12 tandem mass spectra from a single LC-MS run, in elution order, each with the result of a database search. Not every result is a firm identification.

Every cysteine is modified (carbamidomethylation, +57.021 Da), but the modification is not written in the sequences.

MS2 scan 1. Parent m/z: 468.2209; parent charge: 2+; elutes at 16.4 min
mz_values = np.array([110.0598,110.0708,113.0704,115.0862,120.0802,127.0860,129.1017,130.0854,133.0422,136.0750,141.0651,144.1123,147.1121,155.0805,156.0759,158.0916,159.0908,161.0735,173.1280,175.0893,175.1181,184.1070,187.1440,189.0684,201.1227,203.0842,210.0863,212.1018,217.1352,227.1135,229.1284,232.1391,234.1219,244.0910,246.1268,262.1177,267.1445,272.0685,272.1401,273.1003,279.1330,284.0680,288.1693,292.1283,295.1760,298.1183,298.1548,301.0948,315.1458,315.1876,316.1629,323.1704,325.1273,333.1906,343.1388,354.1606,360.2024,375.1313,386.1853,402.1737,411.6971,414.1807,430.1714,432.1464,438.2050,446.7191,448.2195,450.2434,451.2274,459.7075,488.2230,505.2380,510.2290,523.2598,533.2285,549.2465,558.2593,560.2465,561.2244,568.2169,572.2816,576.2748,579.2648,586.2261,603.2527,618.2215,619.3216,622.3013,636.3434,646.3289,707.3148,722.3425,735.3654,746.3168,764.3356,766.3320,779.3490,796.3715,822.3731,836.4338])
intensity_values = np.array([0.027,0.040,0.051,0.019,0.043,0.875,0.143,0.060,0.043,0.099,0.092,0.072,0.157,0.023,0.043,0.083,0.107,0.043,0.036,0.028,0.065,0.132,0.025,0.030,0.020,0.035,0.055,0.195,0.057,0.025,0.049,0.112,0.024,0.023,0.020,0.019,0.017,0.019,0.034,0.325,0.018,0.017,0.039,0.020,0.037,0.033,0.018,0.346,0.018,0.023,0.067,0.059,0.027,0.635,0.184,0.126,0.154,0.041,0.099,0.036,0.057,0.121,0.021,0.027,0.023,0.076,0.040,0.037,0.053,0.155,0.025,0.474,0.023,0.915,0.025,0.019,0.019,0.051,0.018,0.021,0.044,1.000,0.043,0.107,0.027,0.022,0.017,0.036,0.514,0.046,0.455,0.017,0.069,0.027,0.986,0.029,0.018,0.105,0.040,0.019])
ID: K(carb)GMAGDWK (90%)
Matched intensity: 49% | Bonds covered: 7 of 7
Identified fragments: 129.10 [y(1)-H2O], 130.09 [y(1)-NH3], 144.11 [a(1)], 147.11 [y(1)], 159.09 [immonium W], 161.07 [int GM-CO], 175.09 [int MA-CO], 189.07 [int GM], 203.08 [int MA], 212.10 [b(2)-NH3], 229.13 [b(2)], 244.09 [int AGD], 316.16 [y(2)-NH3], 333.19 [y(2)], 343.14 [b(3)-NH3], 354.16 [y(6) 2+], 375.13 [int MAGD], 414.18 [b(4)-NH3], 430.17 [int AGDW], 448.22 [y(3)], 459.71 [precursor-NH3 2+], 488.22 [b(5)], 505.24 [y(4)], 558.26 [y(5)-H2O], 576.27 [y(5)], 586.23 [b(6)-NH3], 603.25 [b(6)], 707.31 [y(6)], 764.34 [y(7)]

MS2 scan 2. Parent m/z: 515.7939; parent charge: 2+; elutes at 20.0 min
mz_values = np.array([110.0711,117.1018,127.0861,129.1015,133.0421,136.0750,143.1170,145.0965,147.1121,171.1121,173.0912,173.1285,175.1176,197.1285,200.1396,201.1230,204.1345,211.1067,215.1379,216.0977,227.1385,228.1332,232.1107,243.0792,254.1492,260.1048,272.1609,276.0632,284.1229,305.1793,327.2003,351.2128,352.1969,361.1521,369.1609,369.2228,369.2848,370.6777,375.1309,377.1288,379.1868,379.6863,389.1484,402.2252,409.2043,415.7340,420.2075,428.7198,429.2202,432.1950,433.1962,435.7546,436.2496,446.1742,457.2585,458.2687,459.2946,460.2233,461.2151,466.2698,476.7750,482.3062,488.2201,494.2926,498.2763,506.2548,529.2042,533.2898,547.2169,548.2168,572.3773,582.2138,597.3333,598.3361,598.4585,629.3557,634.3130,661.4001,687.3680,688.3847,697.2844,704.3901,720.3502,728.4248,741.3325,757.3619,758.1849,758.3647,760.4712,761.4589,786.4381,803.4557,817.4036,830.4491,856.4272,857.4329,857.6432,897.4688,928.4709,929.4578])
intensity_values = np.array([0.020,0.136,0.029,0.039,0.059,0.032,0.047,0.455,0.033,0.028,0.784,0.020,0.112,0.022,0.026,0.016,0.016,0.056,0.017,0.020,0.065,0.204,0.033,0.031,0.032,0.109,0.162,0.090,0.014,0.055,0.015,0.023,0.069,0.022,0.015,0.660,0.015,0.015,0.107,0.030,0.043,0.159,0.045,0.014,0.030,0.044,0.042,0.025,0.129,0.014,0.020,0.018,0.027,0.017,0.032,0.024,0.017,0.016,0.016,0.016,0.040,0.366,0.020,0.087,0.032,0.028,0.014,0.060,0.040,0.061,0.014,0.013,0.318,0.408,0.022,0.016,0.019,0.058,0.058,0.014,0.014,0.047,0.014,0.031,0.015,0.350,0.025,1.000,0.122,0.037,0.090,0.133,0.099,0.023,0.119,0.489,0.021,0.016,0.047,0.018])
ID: VQVK(carb)LDTGK (40%) / another sequence or form (60%)
Identified fragments: 129.10 [y(1)-H2O], 147.11 [y(1)], 200.14 [a(2)], 204.13 [y(2)], 211.11 [b(2)-NH3], 228.13 [b(2)], 305.18 [y(3)], 327.20 [b(3)], 420.21 [y(4)], 457.26 [y(8)-H2O 2+], 533.29 [y(5)], 687.37 [y(6)-NH3], 704.39 [y(6)], 786.44 [y(7)-NH3], 803.46 [y(7)]

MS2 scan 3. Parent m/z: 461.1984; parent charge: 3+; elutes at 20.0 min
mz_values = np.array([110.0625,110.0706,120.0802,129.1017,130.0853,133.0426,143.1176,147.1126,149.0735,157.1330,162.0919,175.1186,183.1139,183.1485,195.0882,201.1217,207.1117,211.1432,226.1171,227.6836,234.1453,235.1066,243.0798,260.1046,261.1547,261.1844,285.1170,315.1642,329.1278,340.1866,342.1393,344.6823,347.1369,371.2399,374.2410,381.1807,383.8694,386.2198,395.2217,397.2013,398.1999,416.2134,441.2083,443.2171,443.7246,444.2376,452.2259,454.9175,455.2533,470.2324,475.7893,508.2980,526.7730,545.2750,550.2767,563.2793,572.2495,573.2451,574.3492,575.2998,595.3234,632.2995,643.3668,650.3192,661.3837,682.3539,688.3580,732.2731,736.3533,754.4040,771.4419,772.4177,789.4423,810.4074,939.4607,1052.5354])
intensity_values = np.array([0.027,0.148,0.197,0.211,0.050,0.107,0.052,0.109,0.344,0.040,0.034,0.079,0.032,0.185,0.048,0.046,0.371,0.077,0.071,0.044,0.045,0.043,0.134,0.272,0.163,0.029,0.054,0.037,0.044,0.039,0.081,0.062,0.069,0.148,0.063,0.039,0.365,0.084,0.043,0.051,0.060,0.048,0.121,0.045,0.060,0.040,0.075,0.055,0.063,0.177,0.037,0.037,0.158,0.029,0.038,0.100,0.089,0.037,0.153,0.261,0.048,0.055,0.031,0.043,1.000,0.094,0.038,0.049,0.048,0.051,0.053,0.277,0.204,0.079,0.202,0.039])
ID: KGETFSCMVGHE (90%)
Matched intensity: 15% | Bonds covered: 8 of 11 | Peptide ends: one end was not made by the enzyme
Identified fragments: 110.07 [immonium H], 120.08 [immonium F], 133.04 [immonium C(cam)], 285.12 [y(2)], 315.16 [b(3)], 342.14 [y(3)], 398.20 [b(4)-H2O], 416.21 [b(4)], 441.21 [y(4)], 545.28 [b(5)-H2O], 563.28 [b(5)], 572.25 [y(5)], 632.30 [b(6)-H2O], 650.32 [b(6)], 732.27 [y(6)]

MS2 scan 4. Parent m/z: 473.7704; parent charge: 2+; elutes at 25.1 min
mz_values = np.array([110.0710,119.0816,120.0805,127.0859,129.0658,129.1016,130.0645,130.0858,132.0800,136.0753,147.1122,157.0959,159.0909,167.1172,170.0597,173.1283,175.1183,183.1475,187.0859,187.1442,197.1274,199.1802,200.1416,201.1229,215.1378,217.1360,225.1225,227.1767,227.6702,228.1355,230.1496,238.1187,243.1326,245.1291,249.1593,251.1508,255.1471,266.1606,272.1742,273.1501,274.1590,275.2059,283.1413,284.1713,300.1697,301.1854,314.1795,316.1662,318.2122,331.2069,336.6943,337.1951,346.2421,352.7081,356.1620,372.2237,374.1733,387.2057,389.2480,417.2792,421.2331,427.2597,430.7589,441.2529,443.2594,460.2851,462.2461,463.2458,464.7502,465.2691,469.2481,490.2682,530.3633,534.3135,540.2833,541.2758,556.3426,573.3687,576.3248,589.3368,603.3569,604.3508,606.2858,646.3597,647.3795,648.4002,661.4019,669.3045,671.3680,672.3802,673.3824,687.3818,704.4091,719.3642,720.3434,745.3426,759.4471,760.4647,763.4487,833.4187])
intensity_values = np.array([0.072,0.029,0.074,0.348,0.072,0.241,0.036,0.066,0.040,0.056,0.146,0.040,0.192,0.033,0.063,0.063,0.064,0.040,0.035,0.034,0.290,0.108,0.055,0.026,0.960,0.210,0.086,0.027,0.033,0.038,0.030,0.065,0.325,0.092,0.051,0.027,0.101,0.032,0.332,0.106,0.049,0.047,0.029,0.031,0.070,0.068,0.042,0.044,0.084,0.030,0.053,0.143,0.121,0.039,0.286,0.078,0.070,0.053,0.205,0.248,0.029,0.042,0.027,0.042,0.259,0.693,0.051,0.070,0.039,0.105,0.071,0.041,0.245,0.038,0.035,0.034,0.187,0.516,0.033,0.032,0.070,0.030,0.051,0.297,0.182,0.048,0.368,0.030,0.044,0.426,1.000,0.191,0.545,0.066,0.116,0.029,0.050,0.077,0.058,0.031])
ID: EIMLAAK(carb)K (90%)
Matched intensity: 41% | Bonds covered: 6 of 7 | Protein match: Cytochrome c oxidase subunit 5B, mitochondrial (COX5B, P10606) | Position in protein: 50-57 | Organism: Homo sapiens
Identified fragments: 129.10 [y(1)-H2O], 130.09 [y(1)-NH3], 147.11 [y(1)], 215.14 [a(2)], 225.12 [b(2)-H2O], 243.13 [b(2)], 301.19 [y(2)-NH3], 314.18 [int AAK(carb)], 316.17 [int MLA], 318.21 [y(2)], 352.71 [y(6) 2+], 356.16 [b(3)-H2O], 372.22 [y(3)-NH3], 374.17 [b(3)], 387.21 [int MLAA], 389.25 [y(3)], 443.26 [y(4)-NH3], 460.29 [y(4)], 469.25 [b(4)-H2O], 540.28 [b(5)-H2O], 556.34 [y(5)-NH3], 573.37 [y(5)], 687.38 [y(6)-NH3], 704.41 [y(6)]

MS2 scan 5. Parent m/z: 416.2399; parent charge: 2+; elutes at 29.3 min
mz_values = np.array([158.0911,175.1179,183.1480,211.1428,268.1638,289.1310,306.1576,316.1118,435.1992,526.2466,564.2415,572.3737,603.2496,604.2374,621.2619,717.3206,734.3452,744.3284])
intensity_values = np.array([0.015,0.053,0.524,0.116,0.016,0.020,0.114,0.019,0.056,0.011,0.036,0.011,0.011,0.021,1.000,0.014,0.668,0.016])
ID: AGMLQLAK (60%) / another sequence or form (40%)
Identified fragments: 572.37 [y(5)]

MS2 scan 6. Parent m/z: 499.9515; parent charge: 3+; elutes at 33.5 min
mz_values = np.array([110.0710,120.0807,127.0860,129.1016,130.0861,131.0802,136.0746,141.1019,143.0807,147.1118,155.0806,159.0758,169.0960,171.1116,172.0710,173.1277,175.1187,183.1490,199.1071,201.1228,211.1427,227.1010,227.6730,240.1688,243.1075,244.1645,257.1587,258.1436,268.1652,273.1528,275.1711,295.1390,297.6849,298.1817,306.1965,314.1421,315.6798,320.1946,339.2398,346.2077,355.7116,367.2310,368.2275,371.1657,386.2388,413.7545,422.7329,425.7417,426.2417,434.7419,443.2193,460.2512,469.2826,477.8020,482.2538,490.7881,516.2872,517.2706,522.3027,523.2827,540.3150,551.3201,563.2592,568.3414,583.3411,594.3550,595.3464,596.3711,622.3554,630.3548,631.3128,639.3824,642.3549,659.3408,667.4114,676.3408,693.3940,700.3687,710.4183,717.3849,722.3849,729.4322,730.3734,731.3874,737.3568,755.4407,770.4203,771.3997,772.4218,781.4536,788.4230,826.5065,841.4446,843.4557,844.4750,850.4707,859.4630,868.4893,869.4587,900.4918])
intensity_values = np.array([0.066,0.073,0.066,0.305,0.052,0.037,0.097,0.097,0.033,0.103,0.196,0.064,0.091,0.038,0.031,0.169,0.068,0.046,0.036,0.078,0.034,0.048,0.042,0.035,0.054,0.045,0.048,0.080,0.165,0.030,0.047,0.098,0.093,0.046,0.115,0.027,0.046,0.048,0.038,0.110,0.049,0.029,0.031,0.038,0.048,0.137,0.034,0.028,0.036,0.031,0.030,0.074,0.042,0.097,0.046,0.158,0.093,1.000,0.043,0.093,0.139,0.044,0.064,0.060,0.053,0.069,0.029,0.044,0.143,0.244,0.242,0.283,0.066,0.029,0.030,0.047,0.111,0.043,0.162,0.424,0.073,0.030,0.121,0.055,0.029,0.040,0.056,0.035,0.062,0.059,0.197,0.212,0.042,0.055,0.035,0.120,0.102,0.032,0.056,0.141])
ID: unassigned

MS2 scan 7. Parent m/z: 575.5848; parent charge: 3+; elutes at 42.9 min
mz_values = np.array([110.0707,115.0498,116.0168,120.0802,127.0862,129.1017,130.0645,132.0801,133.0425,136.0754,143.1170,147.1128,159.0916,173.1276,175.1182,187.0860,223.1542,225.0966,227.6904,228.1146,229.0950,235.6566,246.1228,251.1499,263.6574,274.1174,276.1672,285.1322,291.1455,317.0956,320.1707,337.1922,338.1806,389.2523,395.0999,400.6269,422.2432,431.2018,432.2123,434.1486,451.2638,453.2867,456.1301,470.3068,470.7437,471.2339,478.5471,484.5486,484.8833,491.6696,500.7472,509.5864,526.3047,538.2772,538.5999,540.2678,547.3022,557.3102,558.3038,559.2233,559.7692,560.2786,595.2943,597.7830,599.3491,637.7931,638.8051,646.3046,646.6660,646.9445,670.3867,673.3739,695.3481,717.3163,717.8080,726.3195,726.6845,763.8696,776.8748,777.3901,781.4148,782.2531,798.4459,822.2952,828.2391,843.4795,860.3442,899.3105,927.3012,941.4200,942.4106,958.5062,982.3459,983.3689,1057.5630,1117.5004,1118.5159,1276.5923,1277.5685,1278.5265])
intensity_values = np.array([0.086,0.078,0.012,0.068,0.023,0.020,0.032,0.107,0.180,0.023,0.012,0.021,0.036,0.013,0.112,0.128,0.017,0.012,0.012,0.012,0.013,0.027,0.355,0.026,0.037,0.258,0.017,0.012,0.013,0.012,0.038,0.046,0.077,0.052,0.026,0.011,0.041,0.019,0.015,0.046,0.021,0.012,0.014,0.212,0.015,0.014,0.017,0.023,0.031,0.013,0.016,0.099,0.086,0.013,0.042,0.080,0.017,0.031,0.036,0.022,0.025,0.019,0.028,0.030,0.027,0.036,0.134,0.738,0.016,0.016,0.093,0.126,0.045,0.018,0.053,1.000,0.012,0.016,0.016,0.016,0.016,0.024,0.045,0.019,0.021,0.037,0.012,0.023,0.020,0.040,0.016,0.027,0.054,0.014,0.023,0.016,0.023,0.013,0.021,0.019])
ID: SWCPDCVQAEPVVR with a sodium ion in place of a proton (+21.982 Da); the site is not settled (90%)
Protein match: Thioredoxin domain-containing protein 17 (TXNDC17, Q9BRA2) | Position in protein: 41-54 | Organism: Homo sapiens
Identified fragments: 133.04 [immonium C(cam)], 159.09 [immonium W], 175.12 [y(1)], 235.66 [y(4) 2+], 246.12 [a(2)], 274.12 [b(2)], 395.10 [int CPD(na)], 434.15 [b(3)], 470.31 [y(4)], 484.55 [y(12) 3+], 484.88 [y(12) 3+ isotope], 597.78 [y(10) 2+], 599.35 [y(5)], 637.79 [y(11)-NH3 2+], 646.30 [y(11) 2+], 670.39 [y(6)], 717.32 [y(12)-H2O 2+], 717.81 [y(12)-NH3 2+], 726.32 [y(12) 2+], 781.41 [y(7)-NH3], 798.45 [y(7)], 828.24 [b(6)], 899.31 [a(7)], 927.30 [b(7)]

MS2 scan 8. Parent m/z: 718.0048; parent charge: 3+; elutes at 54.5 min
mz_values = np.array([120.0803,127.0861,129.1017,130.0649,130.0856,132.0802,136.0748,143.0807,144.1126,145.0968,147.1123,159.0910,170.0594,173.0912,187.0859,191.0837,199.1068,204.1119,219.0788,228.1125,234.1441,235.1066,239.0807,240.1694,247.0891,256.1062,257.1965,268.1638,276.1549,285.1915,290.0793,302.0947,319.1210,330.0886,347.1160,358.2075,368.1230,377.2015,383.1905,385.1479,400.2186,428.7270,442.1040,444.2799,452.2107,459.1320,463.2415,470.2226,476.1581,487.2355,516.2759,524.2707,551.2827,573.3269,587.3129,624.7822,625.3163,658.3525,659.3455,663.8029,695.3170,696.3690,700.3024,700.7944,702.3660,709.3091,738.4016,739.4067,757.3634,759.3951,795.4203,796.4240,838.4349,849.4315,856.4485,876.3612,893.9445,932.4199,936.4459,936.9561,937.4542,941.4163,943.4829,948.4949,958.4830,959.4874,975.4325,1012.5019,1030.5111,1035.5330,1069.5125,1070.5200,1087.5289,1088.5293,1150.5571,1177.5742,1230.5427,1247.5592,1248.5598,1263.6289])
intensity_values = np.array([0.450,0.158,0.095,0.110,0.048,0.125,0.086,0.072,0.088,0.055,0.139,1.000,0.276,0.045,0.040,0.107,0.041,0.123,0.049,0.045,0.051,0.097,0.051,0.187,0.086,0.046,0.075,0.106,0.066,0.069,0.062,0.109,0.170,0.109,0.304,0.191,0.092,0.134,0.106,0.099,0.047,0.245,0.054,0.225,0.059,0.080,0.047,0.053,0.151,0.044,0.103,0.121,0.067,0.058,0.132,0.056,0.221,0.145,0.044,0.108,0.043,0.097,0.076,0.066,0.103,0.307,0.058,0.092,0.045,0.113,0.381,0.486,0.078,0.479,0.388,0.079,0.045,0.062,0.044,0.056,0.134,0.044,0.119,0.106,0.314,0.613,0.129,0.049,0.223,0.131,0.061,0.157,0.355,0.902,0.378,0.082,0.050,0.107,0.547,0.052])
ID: SMWEK(carb)GNVFSSPTAAGTPNK (85%) / another sequence or form (15%)
Matched intensity: 27% | Bonds covered: 12 of 19 | Protein match: Caldesmon (CALD1, Q05682) | Position in protein: 714-733 | Organism: Homo sapiens
Identified fragments: 120.08 [immonium F], 129.10 [y(1)-H2O], 130.09 [y(1)-NH3], 147.11 [y(1)], 159.09 [immonium W], 191.08 [a(2)], 219.08 [b(2)], 358.21 [y(3)], 428.73 [y(9) 2+], 463.24 [y(10)-H2O 2+], 516.28 [y(5)], 587.31 [y(6)], 658.35 [y(7)], 759.40 [y(8)], 838.43 [y(9)-H2O], 856.45 [y(9)], 876.36 [b(7)], 943.48 [y(10)], 975.43 [b(8)], 1012.50 [y(11)-H2O], 1030.51 [y(11)], 1177.57 [y(12)]

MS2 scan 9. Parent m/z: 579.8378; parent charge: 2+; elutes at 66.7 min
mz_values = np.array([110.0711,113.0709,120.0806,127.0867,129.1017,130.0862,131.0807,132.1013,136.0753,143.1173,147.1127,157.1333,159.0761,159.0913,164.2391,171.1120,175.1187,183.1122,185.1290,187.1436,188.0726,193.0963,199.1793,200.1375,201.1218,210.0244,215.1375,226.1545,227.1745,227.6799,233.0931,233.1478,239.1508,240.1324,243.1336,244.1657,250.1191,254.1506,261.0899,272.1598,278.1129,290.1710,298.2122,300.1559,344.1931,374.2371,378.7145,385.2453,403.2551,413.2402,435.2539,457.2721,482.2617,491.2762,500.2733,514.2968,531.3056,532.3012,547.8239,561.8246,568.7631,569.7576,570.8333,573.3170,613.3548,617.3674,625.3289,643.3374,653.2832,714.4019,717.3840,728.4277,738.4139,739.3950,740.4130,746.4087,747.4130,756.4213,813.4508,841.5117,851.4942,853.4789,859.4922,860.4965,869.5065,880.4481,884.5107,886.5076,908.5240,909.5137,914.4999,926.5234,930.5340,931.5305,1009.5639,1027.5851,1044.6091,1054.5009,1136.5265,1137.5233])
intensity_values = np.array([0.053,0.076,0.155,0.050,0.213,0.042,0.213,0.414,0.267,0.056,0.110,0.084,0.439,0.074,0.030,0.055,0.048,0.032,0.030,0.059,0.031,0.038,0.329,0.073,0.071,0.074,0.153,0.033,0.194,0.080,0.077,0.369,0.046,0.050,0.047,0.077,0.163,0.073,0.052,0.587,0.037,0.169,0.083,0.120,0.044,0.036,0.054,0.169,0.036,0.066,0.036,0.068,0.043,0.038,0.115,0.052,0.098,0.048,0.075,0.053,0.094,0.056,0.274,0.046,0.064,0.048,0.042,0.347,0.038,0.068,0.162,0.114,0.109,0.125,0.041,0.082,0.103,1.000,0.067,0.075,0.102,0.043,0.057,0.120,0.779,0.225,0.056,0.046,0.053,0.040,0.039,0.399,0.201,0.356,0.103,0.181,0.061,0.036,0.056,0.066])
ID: KQSLGELIGTL (99%)
Matched intensity: 61% | Bonds covered: 8 of 10 | Protein match: Triosephosphate isomerase (TPI1, P60174) | Position in protein: 19-29 | Organism: Homo sapiens | Peptide ends: one end was not made by the enzyme
Identified fragments: 131.08 [int GT-CO], 132.10 [y(1)], 143.12 [int LG-CO], 159.08 [int GT], 171.11 [int LG], 183.11 [int SL-H2O], 199.18 [int LI-CO], 201.12 [int SL], 215.14 [y(2)-H2O], 227.17 [int LI], 233.15 [y(2)], 239.15 [b(2)-H2O], 240.13 [b(2)-NH3], 243.13 [int EL], 272.16 [y(3)-H2O], 290.17 [y(3)], 300.16 [int LGE], 344.19 [b(3)], 378.71 [b(7) 2+], 385.25 [y(4)-H2O], 403.26 [y(4)], 413.24 [int LGEL], 435.25 [b(8) 2+], 457.27 [b(4)], 514.30 [b(5)], 570.83 [precursor-H2O 2+], 625.33 [b(6)-H2O], 643.34 [b(6)], 728.43 [a(7)], 738.41 [b(7)-H2O], 739.40 [b(7)-NH3], 756.42 [b(7)], 841.51 [a(8)], 851.49 [b(8)-H2O], 869.51 [b(8)], 884.51 [y(9)-H2O], 908.52 [b(9)-H2O], 909.51 [b(9)-NH3], 926.52 [b(9)], 1009.56 [b(10)-H2O], 1027.59 [b(10)]

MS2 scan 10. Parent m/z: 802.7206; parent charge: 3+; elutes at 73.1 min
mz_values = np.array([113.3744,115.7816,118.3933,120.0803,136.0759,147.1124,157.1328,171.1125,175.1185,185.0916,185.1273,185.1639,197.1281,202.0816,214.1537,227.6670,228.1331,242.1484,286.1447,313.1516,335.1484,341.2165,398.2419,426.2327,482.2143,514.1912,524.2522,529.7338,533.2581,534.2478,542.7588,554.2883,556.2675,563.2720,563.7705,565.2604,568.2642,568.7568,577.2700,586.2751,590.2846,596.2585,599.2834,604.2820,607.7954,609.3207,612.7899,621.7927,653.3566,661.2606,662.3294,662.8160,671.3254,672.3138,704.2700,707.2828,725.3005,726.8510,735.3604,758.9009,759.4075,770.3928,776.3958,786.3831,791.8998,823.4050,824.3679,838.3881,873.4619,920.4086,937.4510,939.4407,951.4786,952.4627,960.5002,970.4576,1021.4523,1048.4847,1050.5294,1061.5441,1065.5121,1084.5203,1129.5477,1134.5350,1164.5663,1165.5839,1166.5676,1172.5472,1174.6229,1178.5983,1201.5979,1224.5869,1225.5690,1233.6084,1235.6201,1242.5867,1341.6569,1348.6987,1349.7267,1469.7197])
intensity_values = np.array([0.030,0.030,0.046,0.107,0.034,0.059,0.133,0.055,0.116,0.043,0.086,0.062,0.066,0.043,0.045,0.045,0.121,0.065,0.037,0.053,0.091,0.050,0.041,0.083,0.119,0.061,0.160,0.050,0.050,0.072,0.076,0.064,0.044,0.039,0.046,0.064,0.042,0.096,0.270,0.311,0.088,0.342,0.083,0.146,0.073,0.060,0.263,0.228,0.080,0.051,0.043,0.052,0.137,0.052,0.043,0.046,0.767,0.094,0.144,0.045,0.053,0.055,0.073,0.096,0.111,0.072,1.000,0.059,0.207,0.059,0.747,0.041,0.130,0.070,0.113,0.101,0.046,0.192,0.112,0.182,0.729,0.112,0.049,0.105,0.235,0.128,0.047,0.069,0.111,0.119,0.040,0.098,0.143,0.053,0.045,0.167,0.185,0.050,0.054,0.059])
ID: ALSK(carb)HQDFNSAVQLVENFCR (85%) / another sequence or form (15%)
Matched intensity: 68% | Bonds covered: 14 of 19 | Protein match: Prothrombin (F2, P00734) | Position in protein: 244-263 | Organism: Homo sapiens
Identified fragments: 120.08 [immonium F], 157.13 [a(2)], 171.11 [int AV], 175.12 [y(1)], 185.13 [b(2)], 202.08 [int NS], 214.15 [int QL-CO], 228.13 [int VQ], 242.15 [int QL], 335.15 [y(2)], 341.22 [int VQL], 426.23 [b(4)-NH3], 482.21 [y(3)], 524.25 [y(8)-H2O 2+], 533.26 [y(8) 2+], 534.25 [b(9)-NH3 2+], 542.76 [b(9) 2+], 577.27 [b(10)-H2O 2+], 586.28 [b(10) 2+], 596.26 [y(4)], 612.79 [b(11)-H2O 2+], 621.79 [b(11) 2+], 662.33 [b(12)-H2O 2+], 662.82 [b(12)-NH3 2+], 671.33 [b(12) 2+], 707.28 [y(5)-H2O], 725.30 [y(5)], 726.85 [b(13)-NH3 2+], 735.36 [b(13) 2+], 791.90 [b(14) 2+], 823.41 [b(7)], 824.37 [y(6)], 937.45 [y(7)], 952.46 [b(8)-H2O], 970.46 [b(8)], 1048.48 [y(8)-NH3], 1065.51 [y(8)], 1084.52 [b(9)], 1164.57 [y(9)], 1224.59 [b(11)-H2O], 1225.57 [b(11)-NH3], 1235.62 [y(10)], 1242.59 [b(11)], 1341.66 [b(12)], 1469.72 [b(13)]

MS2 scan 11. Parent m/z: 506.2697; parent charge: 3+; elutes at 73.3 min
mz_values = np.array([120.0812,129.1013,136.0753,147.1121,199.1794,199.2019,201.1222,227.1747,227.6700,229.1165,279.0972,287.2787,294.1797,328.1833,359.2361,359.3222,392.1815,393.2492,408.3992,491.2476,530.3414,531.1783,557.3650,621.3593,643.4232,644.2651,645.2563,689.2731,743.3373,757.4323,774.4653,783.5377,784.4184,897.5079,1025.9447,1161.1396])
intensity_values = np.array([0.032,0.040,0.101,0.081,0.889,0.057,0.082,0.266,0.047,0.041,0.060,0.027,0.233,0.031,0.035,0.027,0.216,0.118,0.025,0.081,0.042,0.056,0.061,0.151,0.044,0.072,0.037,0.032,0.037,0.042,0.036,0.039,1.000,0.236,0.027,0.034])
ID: HDDYLVMLK(carb)AIR (40%) / another sequence or form (60%)
Identified fragments: 136.08 [immonium Y], 359.24 [y(3)], 530.34 [y(4)], 531.18 [b(4)], 643.42 [y(5)], 644.27 [b(5)], 743.34 [b(6)], 757.43 [y(6)-NH3], 774.47 [y(6)]

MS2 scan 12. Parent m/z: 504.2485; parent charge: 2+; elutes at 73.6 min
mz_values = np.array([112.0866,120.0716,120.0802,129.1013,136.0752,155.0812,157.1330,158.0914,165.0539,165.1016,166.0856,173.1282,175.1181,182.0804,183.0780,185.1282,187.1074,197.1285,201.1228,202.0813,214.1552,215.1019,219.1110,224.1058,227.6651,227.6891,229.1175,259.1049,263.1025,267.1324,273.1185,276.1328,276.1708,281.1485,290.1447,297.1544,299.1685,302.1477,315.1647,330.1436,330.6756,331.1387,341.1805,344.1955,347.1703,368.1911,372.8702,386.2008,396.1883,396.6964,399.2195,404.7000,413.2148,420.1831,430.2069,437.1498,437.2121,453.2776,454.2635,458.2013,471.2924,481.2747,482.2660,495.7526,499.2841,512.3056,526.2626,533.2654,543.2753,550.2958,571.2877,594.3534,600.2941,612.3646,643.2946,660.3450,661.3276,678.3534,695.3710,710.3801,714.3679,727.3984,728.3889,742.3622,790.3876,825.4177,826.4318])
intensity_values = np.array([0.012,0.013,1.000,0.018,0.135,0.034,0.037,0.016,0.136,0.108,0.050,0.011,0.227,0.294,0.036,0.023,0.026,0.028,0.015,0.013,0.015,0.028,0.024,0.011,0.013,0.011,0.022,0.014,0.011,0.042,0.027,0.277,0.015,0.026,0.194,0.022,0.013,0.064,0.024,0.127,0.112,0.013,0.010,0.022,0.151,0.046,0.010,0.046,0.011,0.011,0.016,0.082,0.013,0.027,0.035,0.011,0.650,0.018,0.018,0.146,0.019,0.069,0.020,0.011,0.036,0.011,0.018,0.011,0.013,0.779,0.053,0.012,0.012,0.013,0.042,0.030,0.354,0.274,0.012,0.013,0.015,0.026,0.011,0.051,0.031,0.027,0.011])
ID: (pyro)-EAFQLFDR (75%) / another sequence or form (25%)
Identified fragments: 112.09 [immonium R-NH3], 120.08 [immonium F], 155.08 [a(2)], 158.09 [y(1)-NH3], 175.12 [y(1)], 183.08 [b(2)], 219.11 [int AF], 263.10 [int FD], 273.12 [y(2)-NH3], 276.13 [int FQ], 290.14 [y(2)], 302.15 [a(3)], 330.14 [b(3)], 330.68 [y(5)-H2O 2+], 347.17 [int AFQ], 404.70 [y(6)-NH3 2+], 413.21 [y(6) 2+], 420.18 [y(3)-NH3], 430.21 [a(4)], 437.21 [y(3)], 458.20 [b(4)], 533.27 [y(4)-NH3], 550.30 [y(4)], 571.29 [b(5)], 660.35 [y(5)-H2O], 661.33 [y(5)-NH3], 678.35 [y(5)], 825.42 [y(6)]

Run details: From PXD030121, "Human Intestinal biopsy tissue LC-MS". Organism(s): Homo sapiens. Proteomic analysis of colon biopsy tissue from ulcerative colitis patients, comparing responders and non-responders to infliximab, and severe versus mild disease without infliximab history. The aim is to identify candidate drug targets and predictors of non-response to infliximab. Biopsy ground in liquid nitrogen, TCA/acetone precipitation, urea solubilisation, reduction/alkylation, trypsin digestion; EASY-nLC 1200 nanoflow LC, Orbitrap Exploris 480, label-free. Sample details: material: colon biopsy tissue; clinical group: severe ulcerative colitis; treatment: none (no infliximab history). Proteolysis: trypsin. The spectra come from Orbitrap Exploris 480, and fragmentation was by HCD.